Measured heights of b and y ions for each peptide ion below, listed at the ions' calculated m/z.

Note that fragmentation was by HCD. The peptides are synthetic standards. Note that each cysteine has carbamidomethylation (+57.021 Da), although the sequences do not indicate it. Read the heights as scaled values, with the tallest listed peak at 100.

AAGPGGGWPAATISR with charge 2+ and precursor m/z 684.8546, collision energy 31
- 1226.628=3 = y13
- 1169.606=3 = y12
- 1072.553=14 = y11
- 1015.532=13 = y10
- 958.510=15 = y9
- 901.489=11 = y8
- 715.410=100 = y7
- 654.299=8 = b8
- 649.336=3 = y14^2
- 618.357=5 = y6
- 613.817=12 = y13^2
- 585.307=17 = y12^2
- 547.320=4 = y5
- 476.283=5 = y4
- 468.220=3 = b7
- 411.199=4 = b6
- 375.235=3 = y3
- 358.208=3 = y7^2
- 354.177=2 = b5
- 262.151=4 = y2
- 200.103=3 = b3
- 175.119=7 = y1
- 143.081=4 = b2

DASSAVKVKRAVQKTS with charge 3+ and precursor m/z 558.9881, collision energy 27
- 744.946=100 = y14^2
- 734.933=65 = b14^2
- 701.430=50 = y13^2
- 670.886=8 = b13^2
- 657.914=16 = y12^2
- 622.396=31 = y11^2
- 572.862=20 = y10^2
- 531.241=5 = b6
- 508.814=4 = y9^2
- 432.173=3 = b5
- 335.193=4 = y3
- 274.103=11 = b3
- 207.098=18 = y2
- 187.071=33 = b2
- 106.050=12 = y1

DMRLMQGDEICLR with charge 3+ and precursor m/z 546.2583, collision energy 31
- 1076.450=24 = b9
- 990.467=7 = y8
- 947.407=20 = b8
- 862.409=74 = y7
- 832.380=13 = b7
- 805.387=26 = y6
- 775.359=25 = b6
- 695.850=22 = y11^2
- 690.360=52 = y5
- 647.300=71 = b5
- 561.318=77 = y4
- 516.260=35 = b4
- 474.207=2 = b8^2
- 448.234=100 = y3
- 416.694=3 = b7^2
- 403.176=20 = b3
- 388.183=2 = b6^2
- 324.154=3 = b5^2
- 288.203=14 = y2
- 281.163=4 = y4^2
- 247.075=2 = b2
- 224.620=3 = y3^2
- 175.119=26 = y1

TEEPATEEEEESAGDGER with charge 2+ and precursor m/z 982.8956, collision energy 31
- 1605.651=58 = y15
- 1508.598=22 = y14
- 1437.561=69 = y13
- 1336.514=51 = y12
- 1207.471=76 = y11
- 1078.428=56 = y10
- 949.386=43 = y9
- 820.343=41 = y8
- 803.329=100 = y15^2
- 719.284=7 = y13^2
- 691.301=46 = y7
- 629.278=10 = b6
- 604.269=22 = y6
- 533.231=32 = y5
- 528.230=27 = b5
- 361.183=69 = y3
- 360.140=38 = b3
- 231.098=77 = b2
- 175.119=19 = y1

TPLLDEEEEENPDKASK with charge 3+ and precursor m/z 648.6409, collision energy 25
- 1299.559=4 = b11
- 1185.516=7 = b10
- 1146.527=2 = y10
- 1056.473=9 = b9
- 1017.485=4 = y9
- 927.431=14 = b8
- 921.934=23 = y16^2
- 899.405=4 = b16^2
- 888.442=7 = y8
- 873.407=98 = y15^2
- 855.889=4 = b15^2
- 816.865=100 = y14^2
- 798.388=12 = b7
- 760.323=91 = y13^2
- 759.400=12 = y7
- 702.810=16 = y12^2
- 669.345=7 = b6
- 645.357=37 = y6
- 638.289=7 = y11^2
- 573.767=7 = y10^2
- 548.304=2 = y5
- 540.303=7 = b5
- 509.246=9 = y9^2
- 444.725=11 = y8^2
- 433.277=9 = y4
- 425.276=16 = b4
- 380.203=16 = y7^2
- 323.182=12 = y6^2
- 312.192=29 = b3
- 305.182=5 = y3
- 234.145=5 = y2
- 217.142=2 = y4^2
- 199.108=29 = b2
- 147.113=7 = y1

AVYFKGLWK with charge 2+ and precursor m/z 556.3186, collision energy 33
- 1040.593=2 = y8
- 965.524=4 = b8
- 941.524=100 = y7
- 779.445=27 = b7
- 778.461=50 = y6
- 666.361=8 = b6
- 631.393=52 = y5
- 609.340=25 = b5
- 520.800=14 = y8^2
- 503.298=47 = y4
- 481.245=4 = b4
- 471.266=66 = y7^2
- 446.276=10 = y3
- 389.734=6 = y6^2
- 334.176=18 = b3
- 333.192=27 = y2
- 171.113=37 = b2
- 147.113=31 = y1

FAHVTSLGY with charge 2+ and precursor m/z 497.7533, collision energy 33
- 813.425=14 = b8
- 756.404=8 = b7
- 643.320=15 = b6
- 556.288=11 = b5
- 540.266=1 = y5
- 455.240=21 = b4
- 356.172=40 = b3
- 352.187=2 = y3
- 239.103=70 = y2
- 182.081=100 = y1

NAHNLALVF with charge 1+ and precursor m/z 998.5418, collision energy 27
- 833.463=100 = b8
- 813.462=18 = y7
- 734.394=85 = b7
- 621.310=93 = b6
- 550.273=57 = b5
- 437.189=41 = b4
- 323.146=19 = b3